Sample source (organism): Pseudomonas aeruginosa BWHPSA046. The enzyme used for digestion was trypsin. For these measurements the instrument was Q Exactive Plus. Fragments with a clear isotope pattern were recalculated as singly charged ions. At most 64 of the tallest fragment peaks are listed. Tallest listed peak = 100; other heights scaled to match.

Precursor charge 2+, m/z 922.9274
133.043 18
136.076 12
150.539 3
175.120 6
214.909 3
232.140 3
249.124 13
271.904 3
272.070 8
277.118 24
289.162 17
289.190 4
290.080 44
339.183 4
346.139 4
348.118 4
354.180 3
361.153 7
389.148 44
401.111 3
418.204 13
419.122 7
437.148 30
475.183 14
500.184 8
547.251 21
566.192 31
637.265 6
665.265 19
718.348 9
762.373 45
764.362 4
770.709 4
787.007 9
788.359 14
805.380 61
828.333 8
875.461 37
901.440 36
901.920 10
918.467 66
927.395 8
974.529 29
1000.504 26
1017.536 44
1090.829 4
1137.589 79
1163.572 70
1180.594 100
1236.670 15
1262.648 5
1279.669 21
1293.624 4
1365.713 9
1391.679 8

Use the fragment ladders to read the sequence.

For precursor m/z 922.9274 and charge 2+: neutral mass 1843.840 Da.

y series, read from the C-terminus, starting from water plus a proton (19.018):
y1 175.120: +156.102 = R
y2 232.140: +57.020 = G
y3 289.162: +57.022 = G
y4 418.204: +129.042 = E
y5 547.251: +129.047 = E
y6 718.348: +171.097 = K(+43.01)
y7 805.380: +87.032 = S
y8 918.467: +113.087 = L/I
y9 1017.536: +99.069 = V
y10 1180.594: +163.058 = Y
y11 1279.669: +99.075 = V
Between the last y ion and the whole peptide (MH+): 565.18 = an unread stretch

We read the b series from the N-terminus, starting from a proton (1.007):
b2 277.118: +276.111 = a gap consistent with E + F
b3 437.148: +160.030 = C(+57.02)
b4 566.192: +129.044 = E
b5 665.265: +99.073 = V
b6 828.333: +163.068 = Y
b7 927.395: +99.062 = V

From these steps alone: [276.111]C[Carbamidomethyl]EVYVLSK[Carbamyl]EEGGR. Any L could be I.

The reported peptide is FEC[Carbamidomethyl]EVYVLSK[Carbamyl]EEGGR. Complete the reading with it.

276.111 Da is FE, whose residues add up to 276.111.
Total: 1843.841 Da calculated, 1843.840 Da from the precursor.

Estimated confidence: highly likely
Annotated peaks: 175.12 = y1 +R | 232.14 = y2 +G | 289.16 = y3 +G | 418.20 = y4 +E | 547.25 = y5 +E | 718.35 = y6 +K[Carbamyl] | 805.38 = y7 +S | 918.47 = y8 +L | 1017.54 = y9 +V | 1180.59 = y10 +Y | 1279.67 = y11 +V | 277.12 = b2 +FE | 437.15 = b3 +C[Carbamidomethyl] | 566.19 = b4 +E | 665.27 = b5 +V | 828.33 = b6 +Y | 927.40 = b7 +V | 788.36 = y7-NH3 | 901.44 = y8-NH3 | 1000.50 = y9-NH3 | 1163.57 = y10-NH3 | 1262.65 = y11-NH3 | 1391.68 = y12-NH3 | 249.12 = a2 | 637.27 = a5 | 272.07 = int EC[Carbamidomethyl]-H2O | 290.08 = int EC[Carbamidomethyl] | 389.15 = int C[Carbamidomethyl]EV | 401.11 = int EC[Carbamidomethyl]E-H2O | 419.12 = int EC[Carbamidomethyl]E | 133.04 = C(cam) immonium | 136.08 = Y immonium